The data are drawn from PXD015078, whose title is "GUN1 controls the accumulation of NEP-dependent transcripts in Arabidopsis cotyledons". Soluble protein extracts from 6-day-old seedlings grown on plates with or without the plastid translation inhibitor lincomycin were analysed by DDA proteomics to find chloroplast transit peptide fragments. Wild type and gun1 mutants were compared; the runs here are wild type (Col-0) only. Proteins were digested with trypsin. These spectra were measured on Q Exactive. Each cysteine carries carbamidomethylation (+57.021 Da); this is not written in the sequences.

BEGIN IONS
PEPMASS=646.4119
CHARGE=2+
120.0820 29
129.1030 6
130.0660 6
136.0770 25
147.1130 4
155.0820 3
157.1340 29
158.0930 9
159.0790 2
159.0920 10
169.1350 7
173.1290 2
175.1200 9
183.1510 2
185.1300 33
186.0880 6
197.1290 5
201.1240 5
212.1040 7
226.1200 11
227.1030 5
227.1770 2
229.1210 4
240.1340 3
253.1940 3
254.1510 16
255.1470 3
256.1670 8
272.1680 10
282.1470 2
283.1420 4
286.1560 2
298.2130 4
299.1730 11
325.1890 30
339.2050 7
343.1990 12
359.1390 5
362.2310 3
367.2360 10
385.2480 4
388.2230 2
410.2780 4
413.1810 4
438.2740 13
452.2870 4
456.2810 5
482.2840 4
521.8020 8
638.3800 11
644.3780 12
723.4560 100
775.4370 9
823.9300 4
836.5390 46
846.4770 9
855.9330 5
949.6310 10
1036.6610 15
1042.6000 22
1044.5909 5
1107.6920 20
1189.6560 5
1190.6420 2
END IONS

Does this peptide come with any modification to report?
None.

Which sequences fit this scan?
AIASIIPLQIPR [high]

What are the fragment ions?
157.1340 a_2 | 158.0930 y_1-NH3 | 159.0790 internal-AS | 173.1290 internal-SI-CO | 175.1200 y_1 | 185.1300 b_2 | 201.1240 internal-SI | 227.1770 internal-II | 255.1470 y_2-NH3 | 256.1670 b_3 | 325.1890 b_4-H2O | 339.2050 internal-PLQ | 343.1990 b_4 | 362.2310 y_6 2+ | 385.2480 internal-IASI | 438.2740 b_5-H2O | 452.2870 internal-IPLQ | 456.2810 b_5 | 723.4560 y_6 | 836.5390 y_7 | 949.6310 y_8 | 1036.6610 y_9 | 1107.6920 y_10

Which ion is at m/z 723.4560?
What appears at m/z 723.4560 is y_6, namely the last 6 residues (PLQIPR), charge 1+.

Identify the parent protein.
Putative BPI/LBP family protein At1g04970 (At1g04970, Q9MAU5), residues 49 to 60; it is shared, with other genes numbering 3.

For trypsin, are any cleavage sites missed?
There are none.

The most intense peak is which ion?
The peak at m/z 723.4560 is the ion y_6, which here means the last 6 residues (PLQIPR), charge 1+.